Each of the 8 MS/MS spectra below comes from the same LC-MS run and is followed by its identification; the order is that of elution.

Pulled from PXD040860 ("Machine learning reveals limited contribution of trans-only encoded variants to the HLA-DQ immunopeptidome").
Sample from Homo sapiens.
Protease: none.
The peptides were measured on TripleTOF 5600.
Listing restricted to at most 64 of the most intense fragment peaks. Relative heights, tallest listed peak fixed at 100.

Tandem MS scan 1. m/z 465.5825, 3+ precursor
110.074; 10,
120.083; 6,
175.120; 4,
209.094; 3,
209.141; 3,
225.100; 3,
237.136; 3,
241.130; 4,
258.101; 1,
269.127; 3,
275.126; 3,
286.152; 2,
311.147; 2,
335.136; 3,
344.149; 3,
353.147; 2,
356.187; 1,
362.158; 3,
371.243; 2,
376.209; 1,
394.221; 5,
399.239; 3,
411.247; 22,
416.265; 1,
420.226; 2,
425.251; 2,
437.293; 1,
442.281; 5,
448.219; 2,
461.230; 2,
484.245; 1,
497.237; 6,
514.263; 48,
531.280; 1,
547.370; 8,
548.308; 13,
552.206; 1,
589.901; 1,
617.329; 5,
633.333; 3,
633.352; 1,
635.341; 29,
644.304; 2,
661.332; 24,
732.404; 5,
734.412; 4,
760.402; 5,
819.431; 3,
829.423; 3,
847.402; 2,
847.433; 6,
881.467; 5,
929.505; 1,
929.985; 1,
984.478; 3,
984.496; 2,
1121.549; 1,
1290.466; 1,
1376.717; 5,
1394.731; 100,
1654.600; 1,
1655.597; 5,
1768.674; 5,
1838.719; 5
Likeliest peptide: RELDFVSHHVR 99%
Ions assigned: imm(H) at 110.07, imm(F) at 120.08, y1 at 175.12, HV-CO internal at 209.14, SH internal at 225.10, HV internal at 237.14, b2-NH3 at 269.13, HH internal at 275.13, b2 at 286.15, SHH-H2O internal at 344.15, SHH internal at 362.16, a3 at 371.24, y3-NH3 at 394.22, b3 at 399.24, y3 at 411.25, VSHH internal at 461.23, b4-NH3 at 497.24, b4 at 514.26, y4-NH3 at 531.28, y4 at 548.31, y5-H2O at 617.33, y5 at 635.34, b5-NH3 at 644.30, b5 at 661.33, a6 at 732.40, y6 at 734.41, b6 at 760.40, b7-H2O at 829.42, b7 at 847.43, y7 at 881.47, b8 at 984.50, b9 at 1121.55, parent at 1394.73

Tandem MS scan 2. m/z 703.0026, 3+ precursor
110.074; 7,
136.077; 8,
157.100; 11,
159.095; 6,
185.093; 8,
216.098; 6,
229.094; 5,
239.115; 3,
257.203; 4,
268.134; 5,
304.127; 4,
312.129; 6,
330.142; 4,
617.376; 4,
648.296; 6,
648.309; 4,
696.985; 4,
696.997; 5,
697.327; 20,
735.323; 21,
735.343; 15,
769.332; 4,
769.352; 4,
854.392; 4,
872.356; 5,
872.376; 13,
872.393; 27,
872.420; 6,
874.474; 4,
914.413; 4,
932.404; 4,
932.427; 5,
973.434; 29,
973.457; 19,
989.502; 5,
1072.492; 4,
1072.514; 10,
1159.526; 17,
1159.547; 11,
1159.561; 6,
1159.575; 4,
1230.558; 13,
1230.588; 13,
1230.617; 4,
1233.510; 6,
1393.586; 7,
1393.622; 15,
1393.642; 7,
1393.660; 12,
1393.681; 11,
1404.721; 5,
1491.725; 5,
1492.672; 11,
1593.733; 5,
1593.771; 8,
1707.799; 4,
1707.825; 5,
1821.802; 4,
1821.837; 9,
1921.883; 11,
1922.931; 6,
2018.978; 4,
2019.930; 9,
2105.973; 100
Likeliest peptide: SPTNNTVYASVTHSNRETE 90%
Ions assigned: imm(H) at 110.07, imm(Y) at 136.08, a2 at 157.10, b2 at 185.09, b3-H2O at 268.13, TNN-H2O internal at 312.13, TNN internal at 330.14, y5 at 648.30, parent-H2O+++ at 696.99, y12++ at 697.33, y6 at 735.32, y15++ at 854.39, y7 at 872.39, y8 at 973.43, y9 at 1072.49, y10 at 1159.53, y11 at 1230.56, y12 at 1393.64, y14 at 1593.73, y15 at 1707.80, y16 at 1821.84, y18 at 2019.93

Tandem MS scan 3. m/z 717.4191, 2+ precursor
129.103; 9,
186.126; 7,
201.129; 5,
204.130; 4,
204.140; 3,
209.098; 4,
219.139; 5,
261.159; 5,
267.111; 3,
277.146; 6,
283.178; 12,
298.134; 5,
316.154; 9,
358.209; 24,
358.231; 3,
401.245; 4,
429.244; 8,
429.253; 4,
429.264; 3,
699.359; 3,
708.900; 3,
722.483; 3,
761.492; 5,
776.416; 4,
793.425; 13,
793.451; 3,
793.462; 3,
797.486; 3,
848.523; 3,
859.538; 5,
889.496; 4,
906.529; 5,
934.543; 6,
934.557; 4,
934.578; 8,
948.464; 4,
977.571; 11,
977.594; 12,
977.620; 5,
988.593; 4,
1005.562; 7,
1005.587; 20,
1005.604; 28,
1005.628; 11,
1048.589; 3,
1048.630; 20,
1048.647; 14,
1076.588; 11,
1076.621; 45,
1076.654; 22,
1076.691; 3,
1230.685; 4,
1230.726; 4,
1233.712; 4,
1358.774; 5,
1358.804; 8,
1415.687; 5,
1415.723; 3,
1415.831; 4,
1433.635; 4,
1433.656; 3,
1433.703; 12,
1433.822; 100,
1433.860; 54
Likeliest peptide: LSDIAHRIVAPGKG 99%
Ions assigned: y2-H2O at 186.13, y3 at 261.16, PGK internal at 283.18, b3-H2O at 298.13, b3 at 316.15, y4 at 358.21, y5 at 429.24, parent-NH3++ at 708.90, b7-NH3 at 776.42, b7 at 793.43, y8 at 797.49, b8-NH3 at 889.50, b8 at 906.53, y9 at 934.56, a9 at 977.59, b9 at 1005.59, a10 at 1048.63, b10 at 1076.62, b12 at 1230.69, y12 at 1233.71, b13 at 1358.80, parent at 1433.82

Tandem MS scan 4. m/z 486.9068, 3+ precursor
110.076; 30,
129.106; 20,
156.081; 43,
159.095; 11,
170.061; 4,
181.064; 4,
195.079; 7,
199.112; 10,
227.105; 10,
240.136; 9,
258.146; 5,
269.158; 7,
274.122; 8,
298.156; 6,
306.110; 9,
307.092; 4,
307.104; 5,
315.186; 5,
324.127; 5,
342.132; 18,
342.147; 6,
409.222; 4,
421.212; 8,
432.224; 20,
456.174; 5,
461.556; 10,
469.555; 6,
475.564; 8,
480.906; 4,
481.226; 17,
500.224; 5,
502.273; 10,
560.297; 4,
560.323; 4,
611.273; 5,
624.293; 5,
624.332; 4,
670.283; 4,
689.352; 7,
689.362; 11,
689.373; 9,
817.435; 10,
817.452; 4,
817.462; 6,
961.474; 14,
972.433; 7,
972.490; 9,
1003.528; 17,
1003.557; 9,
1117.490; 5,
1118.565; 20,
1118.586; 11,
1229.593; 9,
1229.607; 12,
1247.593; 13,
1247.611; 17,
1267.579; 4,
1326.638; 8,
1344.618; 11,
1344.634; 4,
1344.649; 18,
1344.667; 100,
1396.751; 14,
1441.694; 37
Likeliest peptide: NPEDWKEKYIH 99%
Ions assigned: b2-NH3 at 195.08, y2 at 269.16, PED internal at 342.13, EKY internal at 421.21, y3 at 432.22, b4 at 456.17, parent-H2O+++ at 480.91, parent-NH3+++ at 481.23, y7++ at 502.27, y4 at 560.32, y5 at 689.36, y6 at 817.45, y7 at 1003.53, y8 at 1118.57, y9-H2O at 1229.59, y9 at 1247.61, y10-H2O at 1326.64, y10 at 1344.67

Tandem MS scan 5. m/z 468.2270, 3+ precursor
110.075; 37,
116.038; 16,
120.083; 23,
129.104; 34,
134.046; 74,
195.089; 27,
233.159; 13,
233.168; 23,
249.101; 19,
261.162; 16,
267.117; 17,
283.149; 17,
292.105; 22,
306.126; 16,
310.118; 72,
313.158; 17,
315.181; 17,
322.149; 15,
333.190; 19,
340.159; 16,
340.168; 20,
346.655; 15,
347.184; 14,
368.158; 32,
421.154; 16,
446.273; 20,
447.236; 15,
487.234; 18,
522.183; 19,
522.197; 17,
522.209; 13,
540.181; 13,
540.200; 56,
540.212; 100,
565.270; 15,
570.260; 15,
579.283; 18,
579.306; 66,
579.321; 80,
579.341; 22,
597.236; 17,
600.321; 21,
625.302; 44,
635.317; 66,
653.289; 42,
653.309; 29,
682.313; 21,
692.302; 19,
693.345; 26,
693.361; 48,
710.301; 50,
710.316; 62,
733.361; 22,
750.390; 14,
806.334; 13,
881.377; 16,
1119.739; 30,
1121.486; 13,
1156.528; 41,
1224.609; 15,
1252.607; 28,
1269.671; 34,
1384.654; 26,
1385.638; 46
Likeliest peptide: TEHGDLGNGKFLD 99%
Ions assigned: imm(F) at 120.08, y1 at 134.05, HGD internal at 310.12, a3 at 340.16, b7-H2O++ at 346.66, y6++ at 347.18, b3 at 368.16, NGKF internal at 447.24, b5-H2O at 522.20, b5 at 540.20, b11-NH3++ at 570.26, y5 at 579.32, b12++ at 635.32, b6 at 653.29, b7-H2O at 692.30, y6 at 693.36, b7 at 710.32, y7-NH3 at 733.36, y7 at 750.39, b8-H2O at 806.33, b9 at 881.38, b11 at 1156.53, b12-NH3 at 1252.61

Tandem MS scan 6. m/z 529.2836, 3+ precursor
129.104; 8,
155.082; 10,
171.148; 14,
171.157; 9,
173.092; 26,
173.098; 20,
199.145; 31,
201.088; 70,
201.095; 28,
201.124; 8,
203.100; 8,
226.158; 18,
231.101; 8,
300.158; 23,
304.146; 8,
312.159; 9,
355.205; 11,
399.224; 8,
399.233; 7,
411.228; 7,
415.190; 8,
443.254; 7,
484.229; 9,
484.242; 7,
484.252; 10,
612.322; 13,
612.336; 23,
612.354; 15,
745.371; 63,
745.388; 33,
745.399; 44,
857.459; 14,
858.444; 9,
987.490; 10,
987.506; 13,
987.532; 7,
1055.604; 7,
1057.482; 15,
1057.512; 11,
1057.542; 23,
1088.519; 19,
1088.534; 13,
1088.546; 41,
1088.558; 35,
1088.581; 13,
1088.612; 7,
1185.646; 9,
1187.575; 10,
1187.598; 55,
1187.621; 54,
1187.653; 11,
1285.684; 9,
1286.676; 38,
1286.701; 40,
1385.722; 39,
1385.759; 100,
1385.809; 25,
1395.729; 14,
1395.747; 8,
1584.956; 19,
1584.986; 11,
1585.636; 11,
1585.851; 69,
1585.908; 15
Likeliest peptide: AEVVVTEIPKEEKD 99%
Ions assigned: a2 at 173.09, b2 at 201.09, b3 at 300.16, b4 at 399.22, VTEI internal at 443.25, PKEE internal at 484.24, PKEEK internal at 612.34, y6 at 745.37, y7 at 858.44, y8 at 987.51, y9 at 1088.55, y10 at 1187.62, y11 at 1286.68, y12 at 1385.76

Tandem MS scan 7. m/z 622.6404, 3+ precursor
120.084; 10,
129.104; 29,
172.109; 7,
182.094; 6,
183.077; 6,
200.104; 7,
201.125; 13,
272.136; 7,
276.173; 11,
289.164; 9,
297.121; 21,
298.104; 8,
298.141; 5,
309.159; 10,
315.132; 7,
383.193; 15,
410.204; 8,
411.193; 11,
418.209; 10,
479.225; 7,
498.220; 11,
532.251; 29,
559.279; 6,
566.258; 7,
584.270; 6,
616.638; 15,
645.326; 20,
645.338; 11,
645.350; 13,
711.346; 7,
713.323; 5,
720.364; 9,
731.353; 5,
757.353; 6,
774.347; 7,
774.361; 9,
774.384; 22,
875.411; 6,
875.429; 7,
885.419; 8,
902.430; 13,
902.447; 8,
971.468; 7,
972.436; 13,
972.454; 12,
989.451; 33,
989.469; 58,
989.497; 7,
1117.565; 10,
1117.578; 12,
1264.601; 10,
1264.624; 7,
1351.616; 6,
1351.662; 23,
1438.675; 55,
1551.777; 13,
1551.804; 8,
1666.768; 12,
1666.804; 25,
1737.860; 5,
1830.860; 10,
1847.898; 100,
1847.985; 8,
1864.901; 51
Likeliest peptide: QADLSSFKSQELNERN 99%
Ions assigned: a2 at 172.11, b2-H2O at 182.09, b2-NH3 at 183.08, b2 at 200.10, LS internal at 201.13, y2-NH3 at 272.14, FK internal at 276.17, y2 at 289.16, b3-H2O at 297.12, b3-NH3 at 298.10, b3 at 315.13, b4-H2O at 410.20, b4-NH3 at 411.19, y3 at 418.21, b5-NH3 at 498.22, y4 at 532.25, y9++ at 559.28, b6-H2O at 584.27, parent-H2O+++ at 616.64, y5 at 645.33, y12-NH3++ at 711.35, y6-NH3 at 757.35, y6 at 774.38, y7-NH3 at 885.42, y7 at 902.43, y8-H2O at 971.47, y8-NH3 at 972.44, y8 at 989.47, y9 at 1117.57, y10 at 1264.62, y11 at 1351.66, y12 at 1438.68, y13 at 1551.78, y14 at 1666.80, y15 at 1737.86

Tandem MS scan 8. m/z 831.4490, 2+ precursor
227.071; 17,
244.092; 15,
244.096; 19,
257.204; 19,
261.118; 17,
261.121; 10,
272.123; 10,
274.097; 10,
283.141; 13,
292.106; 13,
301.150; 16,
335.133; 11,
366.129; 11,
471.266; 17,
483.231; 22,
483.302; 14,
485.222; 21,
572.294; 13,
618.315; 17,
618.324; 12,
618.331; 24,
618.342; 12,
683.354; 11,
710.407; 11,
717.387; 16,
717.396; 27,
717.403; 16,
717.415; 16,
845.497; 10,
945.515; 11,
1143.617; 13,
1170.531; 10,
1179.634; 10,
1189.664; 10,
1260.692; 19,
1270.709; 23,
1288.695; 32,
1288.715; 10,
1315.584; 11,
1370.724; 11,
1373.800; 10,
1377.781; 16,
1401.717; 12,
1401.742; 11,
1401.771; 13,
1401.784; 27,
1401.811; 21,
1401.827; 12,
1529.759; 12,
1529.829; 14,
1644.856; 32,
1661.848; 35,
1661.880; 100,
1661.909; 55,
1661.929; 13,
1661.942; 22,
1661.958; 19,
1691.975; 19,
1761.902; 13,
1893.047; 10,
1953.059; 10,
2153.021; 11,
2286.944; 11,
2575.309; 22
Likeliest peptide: KGDVAFVKDQTVIQN 99%
Ions assigned: y2-NH3 at 244.09, y2 at 261.12, b3-H2O at 283.14, b3 at 301.15, b6 at 618.32, b7 at 717.40, b8 at 845.50, y8 at 945.52, a12 at 1260.69, b12 at 1288.70, b13 at 1401.77, b14 at 1529.83, parent at 1661.88